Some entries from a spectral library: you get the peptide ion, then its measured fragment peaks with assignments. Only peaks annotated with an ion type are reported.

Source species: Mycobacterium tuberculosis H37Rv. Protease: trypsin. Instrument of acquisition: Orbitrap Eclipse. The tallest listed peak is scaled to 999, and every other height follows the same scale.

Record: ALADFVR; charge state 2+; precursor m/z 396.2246
120.0811=438 (imm. F)
157.1096=42 (y1-H2O)
157.1336=882 (a2)
158.0928=112 (y1-NH3)
175.1192=673 (y1)
185.1288=169 (b2)
257.1609=100 (y2-NH3)
274.1882=46 (y2)
334.1407=137 (int ADF)
404.2310=53 (y3-NH3)
421.2566=520 (y3)
536.2844=267 (y4)
590.2950=39 (y5-NH3)
607.3206=999 (y5)
720.4118=54 (y6)
Confidence in the match: firm, 99%